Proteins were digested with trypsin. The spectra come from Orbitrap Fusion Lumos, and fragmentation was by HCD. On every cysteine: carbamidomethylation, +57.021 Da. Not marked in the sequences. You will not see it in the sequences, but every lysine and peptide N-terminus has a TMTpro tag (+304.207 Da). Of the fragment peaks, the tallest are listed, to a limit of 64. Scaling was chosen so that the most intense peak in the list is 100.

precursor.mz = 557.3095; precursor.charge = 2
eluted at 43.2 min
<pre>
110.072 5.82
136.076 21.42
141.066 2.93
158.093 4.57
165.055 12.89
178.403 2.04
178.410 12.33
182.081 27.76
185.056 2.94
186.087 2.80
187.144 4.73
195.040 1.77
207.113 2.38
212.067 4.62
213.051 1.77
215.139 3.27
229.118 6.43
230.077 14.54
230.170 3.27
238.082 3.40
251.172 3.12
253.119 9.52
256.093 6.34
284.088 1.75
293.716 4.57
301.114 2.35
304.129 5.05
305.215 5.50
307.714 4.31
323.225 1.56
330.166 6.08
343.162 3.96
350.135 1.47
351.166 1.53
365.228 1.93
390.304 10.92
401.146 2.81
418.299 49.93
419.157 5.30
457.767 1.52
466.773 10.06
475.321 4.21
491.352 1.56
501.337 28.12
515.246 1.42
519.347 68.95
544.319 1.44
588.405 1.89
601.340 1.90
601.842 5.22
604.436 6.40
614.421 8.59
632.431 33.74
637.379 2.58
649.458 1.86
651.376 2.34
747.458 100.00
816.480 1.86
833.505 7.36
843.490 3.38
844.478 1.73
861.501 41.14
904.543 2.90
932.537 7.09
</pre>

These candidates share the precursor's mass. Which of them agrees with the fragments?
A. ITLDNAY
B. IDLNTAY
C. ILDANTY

Final answer: A, ITLDNAY.

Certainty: 0.99
Ions assigned:
136.076: immonium Y
158.093: internal-NA-CO
182.081: y1+
186.087: internal-NA
187.144: internal-TL-CO
215.139: internal-TL
229.118: internal-LD
230.077: internal-DN
253.119: y2+
301.114: internal-DNA
305.215: intact tag
330.166: internal-TLD
343.162: internal-LDN
350.135: y3-NH3+
390.304: a1+
418.299: b1+
491.352: a2+
501.337: b2-H2O+
519.347: b2+
604.436: a3+
614.421: b3-H2O+
632.431: b3+
747.458: b4+
833.505: a5+
843.490: b5-H2O+
844.478: b5-NH3+
861.501: b5+
904.543: a6+
932.537: b6+